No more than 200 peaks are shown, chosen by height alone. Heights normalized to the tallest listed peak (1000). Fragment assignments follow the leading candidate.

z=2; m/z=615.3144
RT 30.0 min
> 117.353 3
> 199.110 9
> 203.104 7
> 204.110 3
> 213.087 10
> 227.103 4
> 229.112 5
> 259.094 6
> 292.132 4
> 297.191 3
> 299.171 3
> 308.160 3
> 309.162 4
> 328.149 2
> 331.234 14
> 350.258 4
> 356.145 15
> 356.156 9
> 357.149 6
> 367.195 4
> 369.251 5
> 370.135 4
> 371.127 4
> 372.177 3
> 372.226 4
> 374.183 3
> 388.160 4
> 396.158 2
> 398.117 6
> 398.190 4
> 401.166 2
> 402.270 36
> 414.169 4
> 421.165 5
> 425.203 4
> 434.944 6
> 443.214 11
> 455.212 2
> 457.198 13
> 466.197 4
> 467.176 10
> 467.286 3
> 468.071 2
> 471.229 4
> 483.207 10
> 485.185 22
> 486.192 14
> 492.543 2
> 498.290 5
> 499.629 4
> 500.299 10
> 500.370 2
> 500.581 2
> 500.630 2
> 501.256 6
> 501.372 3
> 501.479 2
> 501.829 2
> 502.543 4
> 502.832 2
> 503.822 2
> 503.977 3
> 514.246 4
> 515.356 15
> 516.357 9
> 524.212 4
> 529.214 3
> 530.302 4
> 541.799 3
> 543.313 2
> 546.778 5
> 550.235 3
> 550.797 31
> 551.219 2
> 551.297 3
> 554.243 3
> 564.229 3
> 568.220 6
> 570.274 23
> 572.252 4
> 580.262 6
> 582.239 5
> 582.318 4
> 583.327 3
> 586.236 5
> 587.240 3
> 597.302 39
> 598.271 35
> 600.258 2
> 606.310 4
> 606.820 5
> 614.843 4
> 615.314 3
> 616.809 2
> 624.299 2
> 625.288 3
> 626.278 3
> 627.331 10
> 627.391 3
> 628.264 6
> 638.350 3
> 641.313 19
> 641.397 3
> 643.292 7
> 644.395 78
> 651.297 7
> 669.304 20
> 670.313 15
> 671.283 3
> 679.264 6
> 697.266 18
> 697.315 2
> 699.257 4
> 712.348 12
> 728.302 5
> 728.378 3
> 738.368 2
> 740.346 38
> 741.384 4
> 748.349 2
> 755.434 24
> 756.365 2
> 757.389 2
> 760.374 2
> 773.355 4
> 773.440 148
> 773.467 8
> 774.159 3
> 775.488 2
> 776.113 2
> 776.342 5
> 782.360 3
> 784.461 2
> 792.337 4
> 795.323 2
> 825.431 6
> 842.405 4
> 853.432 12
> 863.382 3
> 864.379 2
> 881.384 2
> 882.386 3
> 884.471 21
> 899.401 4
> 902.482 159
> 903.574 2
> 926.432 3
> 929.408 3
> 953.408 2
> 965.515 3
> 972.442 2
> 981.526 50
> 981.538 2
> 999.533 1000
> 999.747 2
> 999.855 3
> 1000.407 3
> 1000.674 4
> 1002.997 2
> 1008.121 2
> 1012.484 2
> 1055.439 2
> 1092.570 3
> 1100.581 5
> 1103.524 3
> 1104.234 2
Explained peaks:
y3 +ALK	331.234
y4 +A	402.270
y5 +L	515.356
y6 +E	644.395
y7 +E	773.440
y8 +E	902.482
y9 +P	999.533
y10 +T	1100.581
y10^2+	550.797
b3 +ETP	328.149
b4 +E	457.198
b5 +E	586.236
b8 +ELA	899.401
y7-H2O	755.434
y8-H2O	884.471
y9-H2O	981.526
b2-H2O	213.087
b5-H2O	568.220
b6-H2O	697.266
b8-H2O	881.384
a2	203.104
p-H2O^2+	606.310
p^2+	615.314
int(PE)	227.103
int(EE)	259.094
int(PEE)	356.145
int(LAAL)	369.251
int(EEL)	372.177
int(EELA)	443.214
int(PEEE)	485.185
int(PEEEL)	598.271
int(PEEELA)	669.304
int(PEE) iso1	357.149
int(PEEE) iso1	486.192
y5 iso1	516.357
y10^2+ iso1	551.297
b5 iso1	587.240
int(PEEELA) iso1	670.313
Candidate: ETPEEELAALK, probability 0.99
PTMs: none
Molecular formula: C53H88N12O21
Calculated monoisotopic mass: 1228.6187 Da
Matched intensity: 76%
Bond coverage: 8 of 10
Measured neutral mass: 1228.614 Da
Residues the ladder does not order: A9-K11

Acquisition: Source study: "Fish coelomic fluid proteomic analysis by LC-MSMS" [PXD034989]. Recorded for this sample: organism: Oncorhynchus mykiss. The peptides come from proteins digested with trypsin. The data come from timsTOF Pro.